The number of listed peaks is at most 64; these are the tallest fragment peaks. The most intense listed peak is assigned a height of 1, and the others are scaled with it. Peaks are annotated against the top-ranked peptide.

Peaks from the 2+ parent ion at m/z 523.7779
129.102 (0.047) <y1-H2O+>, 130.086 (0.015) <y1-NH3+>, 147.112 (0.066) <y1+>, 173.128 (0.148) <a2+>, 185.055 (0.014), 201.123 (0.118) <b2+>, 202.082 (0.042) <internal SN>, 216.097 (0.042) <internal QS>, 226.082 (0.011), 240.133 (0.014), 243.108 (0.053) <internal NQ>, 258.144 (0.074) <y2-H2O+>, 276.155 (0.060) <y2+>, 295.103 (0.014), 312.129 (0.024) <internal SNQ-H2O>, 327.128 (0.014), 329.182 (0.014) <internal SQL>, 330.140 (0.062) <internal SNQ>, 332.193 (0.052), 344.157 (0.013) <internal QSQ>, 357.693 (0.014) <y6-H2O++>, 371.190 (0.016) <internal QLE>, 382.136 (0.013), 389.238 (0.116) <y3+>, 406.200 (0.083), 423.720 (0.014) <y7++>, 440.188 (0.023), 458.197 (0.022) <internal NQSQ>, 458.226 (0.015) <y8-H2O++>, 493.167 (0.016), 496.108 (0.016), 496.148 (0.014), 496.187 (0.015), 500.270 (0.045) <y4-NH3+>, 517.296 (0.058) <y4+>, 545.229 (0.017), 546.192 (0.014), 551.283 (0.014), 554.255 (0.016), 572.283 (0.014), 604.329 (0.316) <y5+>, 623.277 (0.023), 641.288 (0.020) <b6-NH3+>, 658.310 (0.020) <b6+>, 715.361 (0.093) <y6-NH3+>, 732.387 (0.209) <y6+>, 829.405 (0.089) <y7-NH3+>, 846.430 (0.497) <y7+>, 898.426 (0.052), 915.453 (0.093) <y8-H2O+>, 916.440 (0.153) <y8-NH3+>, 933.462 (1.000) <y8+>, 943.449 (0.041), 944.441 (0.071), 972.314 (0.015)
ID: ISNQSQLEK
Chance of being right: 99%
Molecular formula: C43H75N13O17; Error: +0.8 ppm; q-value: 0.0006; From protein: Uncharacterized protein (SS50377_11143, V6LWA9); Taxon: Spironucleus salmonicida; Stretches of unproven order: none

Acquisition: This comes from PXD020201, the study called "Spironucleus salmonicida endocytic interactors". This sample is of Spironucleus salmonicida origin. The sample: extract: native anti-HA co-immunoprecipitation eluate. enzyme=trypsin. Note that the instrument was Orbitrap Fusion Lumos.